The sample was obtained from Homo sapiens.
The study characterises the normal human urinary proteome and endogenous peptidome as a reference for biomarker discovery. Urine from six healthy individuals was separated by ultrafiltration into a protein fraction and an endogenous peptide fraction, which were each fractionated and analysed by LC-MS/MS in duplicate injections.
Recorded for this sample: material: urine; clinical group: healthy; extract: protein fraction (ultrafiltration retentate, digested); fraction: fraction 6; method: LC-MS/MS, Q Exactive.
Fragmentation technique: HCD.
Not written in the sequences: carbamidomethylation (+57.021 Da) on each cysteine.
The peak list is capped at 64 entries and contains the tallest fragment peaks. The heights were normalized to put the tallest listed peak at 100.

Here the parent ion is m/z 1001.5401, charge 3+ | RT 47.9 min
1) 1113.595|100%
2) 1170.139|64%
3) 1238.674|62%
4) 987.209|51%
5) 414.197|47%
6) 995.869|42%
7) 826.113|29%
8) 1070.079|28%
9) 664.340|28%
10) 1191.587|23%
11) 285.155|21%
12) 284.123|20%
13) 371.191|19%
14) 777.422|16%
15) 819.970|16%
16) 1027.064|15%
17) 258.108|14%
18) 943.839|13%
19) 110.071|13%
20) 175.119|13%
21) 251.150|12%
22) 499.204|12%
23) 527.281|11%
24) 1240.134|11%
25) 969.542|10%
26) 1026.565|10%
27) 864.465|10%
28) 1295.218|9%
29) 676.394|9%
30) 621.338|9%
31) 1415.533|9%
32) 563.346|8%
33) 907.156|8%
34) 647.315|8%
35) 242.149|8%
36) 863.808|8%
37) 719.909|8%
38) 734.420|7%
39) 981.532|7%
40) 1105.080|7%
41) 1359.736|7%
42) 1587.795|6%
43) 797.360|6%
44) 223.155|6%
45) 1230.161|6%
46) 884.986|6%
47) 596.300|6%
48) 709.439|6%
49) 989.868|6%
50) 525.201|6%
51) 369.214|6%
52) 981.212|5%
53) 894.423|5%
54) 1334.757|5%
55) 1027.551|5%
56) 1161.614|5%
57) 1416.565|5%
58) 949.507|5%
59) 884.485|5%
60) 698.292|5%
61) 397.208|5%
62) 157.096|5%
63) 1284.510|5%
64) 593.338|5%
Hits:
1. [Carbamyl]-LQELHLSSNGLESLSPEFLRPVPQLR (confident)
Formula: C133H216N38O41 | Monoisotopic mass: 3001.5985 Da | Mass error: -0.0 ppm | Protein's organism: Homo sapiens | Observed mass: 3001.598 Da | Order taken from the database: G10-L11, S13-L14, P16-E17, F18-R20, P21-L25
Ion assignments: 110.07 (imm. H), 157.10 (b1), 175.12 (y1), 223.16 (internal-LH-28), 242.15 (internal-QL), 251.15 (internal-LH), 258.11 (internal-QE), 285.16 (b2), 371.19 (internal-QEL), 414.20 (b3), 527.28 (b4), 563.35 (y9^2+), 647.32 (b5-17), 664.34 (b5), 676.39 (y11^2+), 709.44 (y6), 719.91 (y12^2+), 777.42 (b6), 819.97 (y14^2+), 863.81 (y23^3+), 884.49 (y15^2+), 884.99 (y15^2+ isotope), 949.51 (y25^3+), 969.54 (y17^2+), 995.87 (parent-17^3+), 1026.57 (y18^2+), 1027.06 (y18^2+ isotope), 1070.08 (y19^2+), 1105.08 (y20-17^2+), 1113.60 (y20^2+), 1161.61 (y21-17^2+), 1170.14 (y21^2+), 1230.16 (y22-17^2+), 1238.67 (y22^2+), 1295.22 (y23^2+), 1334.76 (y11-17), 1359.74 (y24^2+)